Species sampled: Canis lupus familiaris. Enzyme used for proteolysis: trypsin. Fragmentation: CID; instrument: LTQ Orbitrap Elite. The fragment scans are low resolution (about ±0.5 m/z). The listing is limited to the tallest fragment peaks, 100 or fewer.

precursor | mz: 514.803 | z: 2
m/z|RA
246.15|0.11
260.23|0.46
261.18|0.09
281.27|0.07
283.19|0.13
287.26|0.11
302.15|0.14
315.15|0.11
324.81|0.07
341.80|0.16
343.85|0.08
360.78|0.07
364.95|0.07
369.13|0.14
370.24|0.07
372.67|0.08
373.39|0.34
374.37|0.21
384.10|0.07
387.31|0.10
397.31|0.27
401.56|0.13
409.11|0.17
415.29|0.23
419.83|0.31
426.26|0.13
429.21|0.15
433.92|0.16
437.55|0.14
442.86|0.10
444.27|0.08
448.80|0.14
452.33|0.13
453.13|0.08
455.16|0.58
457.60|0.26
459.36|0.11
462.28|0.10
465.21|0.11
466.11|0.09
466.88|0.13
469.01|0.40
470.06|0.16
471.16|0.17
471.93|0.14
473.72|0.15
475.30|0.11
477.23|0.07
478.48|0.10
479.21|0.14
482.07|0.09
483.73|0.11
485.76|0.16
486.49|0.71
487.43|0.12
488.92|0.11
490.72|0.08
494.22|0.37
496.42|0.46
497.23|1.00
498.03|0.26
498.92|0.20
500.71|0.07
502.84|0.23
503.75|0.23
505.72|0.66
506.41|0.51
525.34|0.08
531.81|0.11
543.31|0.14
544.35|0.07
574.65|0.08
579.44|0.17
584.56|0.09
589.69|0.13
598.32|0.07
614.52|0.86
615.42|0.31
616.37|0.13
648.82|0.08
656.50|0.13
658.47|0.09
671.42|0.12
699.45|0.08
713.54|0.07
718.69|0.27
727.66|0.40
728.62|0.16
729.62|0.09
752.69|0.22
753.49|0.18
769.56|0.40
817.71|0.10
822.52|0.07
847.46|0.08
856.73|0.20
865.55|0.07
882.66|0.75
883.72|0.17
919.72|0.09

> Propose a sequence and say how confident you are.
GDELQLLLK
P(correct): 99%
Not ruled out: none in contention

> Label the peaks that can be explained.
614.52 [y5+], 882.66 [b8+], 486.49 [y4+], 505.72 [precursor-H2O++], 260.23 [y2+], 727.66 [y6+], 769.56 [b7+], 373.39 [y3+], 615.42 [y5+ 13C], 397.31 [b4-H2O+], 415.29 [b4+], 856.73 [y7+], 883.72 [b8+ 13C], 728.62 [y6+ 13C], 302.15 [b3+], 543.31 [b5+], 656.50 [b6+], 487.43 [y4+ 13C], 525.34 [b5-H2O+], 865.55 [b8-NH3+]

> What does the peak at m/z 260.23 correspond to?
m/z 260.23 is assigned as y2+, that is, the last 2 residues (LK), charge 1+.

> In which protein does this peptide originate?
Cytochrome P450 4A39 (CYP4A39, Q2VHZ7), residues 69 to 77 (shared; other genes: 1).

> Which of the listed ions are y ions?
y2, y3, y4, y5, y6 and y7.